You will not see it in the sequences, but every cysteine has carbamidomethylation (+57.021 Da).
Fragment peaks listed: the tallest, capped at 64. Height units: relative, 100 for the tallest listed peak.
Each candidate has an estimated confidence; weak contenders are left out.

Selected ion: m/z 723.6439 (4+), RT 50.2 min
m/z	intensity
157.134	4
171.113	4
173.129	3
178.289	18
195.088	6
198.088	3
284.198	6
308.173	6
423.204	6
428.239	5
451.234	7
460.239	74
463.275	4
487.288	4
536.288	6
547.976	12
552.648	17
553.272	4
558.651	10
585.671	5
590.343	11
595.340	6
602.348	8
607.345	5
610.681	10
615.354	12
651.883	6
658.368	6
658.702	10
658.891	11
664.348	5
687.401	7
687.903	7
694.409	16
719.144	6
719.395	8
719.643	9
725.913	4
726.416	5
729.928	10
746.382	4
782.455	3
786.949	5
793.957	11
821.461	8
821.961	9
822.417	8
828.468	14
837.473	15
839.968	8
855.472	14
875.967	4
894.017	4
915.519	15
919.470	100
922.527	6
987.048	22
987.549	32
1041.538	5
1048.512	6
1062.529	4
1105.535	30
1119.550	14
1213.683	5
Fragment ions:
423.20	y(3)
536.29	y(4)
664.35	y(5)
822.42	y(7)
919.47	y(8)
460.24	y(8)++
1048.51	y(9)
1105.54	y(10)
553.27	y(10)++
195.09	b(2)
308.17	b(3)
602.35	b(12)++
658.89	b(13)++
694.41	b(14)++
463.28	b(14)+++
729.93	b(15)++
793.96	b(16)++
837.47	b(17)++
558.65	b(17)+++
894.02	b(18)++
922.53	b(19)++
615.35	b(19)+++
987.05	b(20)++
658.37	b(20)+++
855.47	y(8)-CH4SO
428.24	y(8)-CH4SO++
451.23	y(8)-H2O++
1041.54	y(10)-CH4SO
828.47	b(17)-H2O++
719.14	p-H2O++++
171.11	int. IG
284.20	int. VIA
658.70	b(20)+++ isotope
719.40	p-H2O++++ isotope
719.64	p-H2O++++ 2nd isotope
987.55	b(20)++ isotope
Assignment: GHIINKGE[+14.0157]AIGVIAAQSIGEPGTQLTM[+15.9949]R
Est. probability: 0.75
Next best: GHIINK[+14.0157]GEAIGVIAAQSIGEPGTQLTM[+15.9949]R (confidence 0.10)
Same sequence; the site is what is uncertain.
Organism: Escherichia coli
Observed mass: 2890.546 Da

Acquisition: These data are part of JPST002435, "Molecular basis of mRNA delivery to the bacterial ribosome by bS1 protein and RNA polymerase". The specimen is from Escherichia coli. Experimental condition: fraction: peptide SEC fraction 7. Protease: trypsin. Recorded with HCD fragmentation (instrument: Orbitrap Fusion Lumos).